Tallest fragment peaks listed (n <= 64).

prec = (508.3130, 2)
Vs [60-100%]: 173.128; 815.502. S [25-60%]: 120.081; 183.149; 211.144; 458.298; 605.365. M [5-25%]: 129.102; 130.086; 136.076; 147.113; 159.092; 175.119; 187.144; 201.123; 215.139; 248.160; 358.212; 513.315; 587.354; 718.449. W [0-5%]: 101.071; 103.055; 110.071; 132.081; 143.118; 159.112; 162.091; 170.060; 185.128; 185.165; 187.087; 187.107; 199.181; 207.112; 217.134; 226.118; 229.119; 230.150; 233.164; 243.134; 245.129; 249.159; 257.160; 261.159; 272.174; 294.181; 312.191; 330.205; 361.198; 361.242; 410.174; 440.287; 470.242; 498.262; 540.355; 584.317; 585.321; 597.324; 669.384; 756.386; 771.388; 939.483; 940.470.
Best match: SLPLFPLTK, 99%
Theoretical neutral mass: 1014.6114 Da
Explained intensity: 81%
Bonds covered: 7 of 8
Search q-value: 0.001
From protein: Insulin-degrading enzyme (ide, A0A8M2BGX2)
Species: Danio rerio
Precursor neutral mass: 1014.611 Da
Stretches of unproven order: S1-L2
Assignments:
m/z 120.081: immonium F
m/z 129.102: y1-H2O
m/z 130.086: y1-NH3
m/z 147.113: y1
m/z 173.128: a2
m/z 183.149: internal LP-CO
m/z 187.144: internal LT-CO
m/z 201.123: b2
m/z 211.144: internal LP
m/z 215.139: internal LT
m/z 217.134: internal FP-CO
m/z 230.150: y2-H2O
m/z 233.164: internal LF-CO
m/z 245.129: internal FP
m/z 248.160: y2
m/z 261.159: internal LF
m/z 294.181: y5-H2O++
m/z 312.191: internal PLT
m/z 358.212: internal PLF
m/z 361.242: y3
m/z 440.287: y4-H2O
m/z 458.298: y4
m/z 587.354: y5-H2O
m/z 605.365: y5
m/z 718.449: y6
m/z 815.502: y7

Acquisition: The sample material stems from Danio rerio. Sample conditions: material: larval heads. Proteins were subjected to digestion with trypsin. Run on Q Exactive. Charge deconvolution was applied to those fragments whose charge was readable.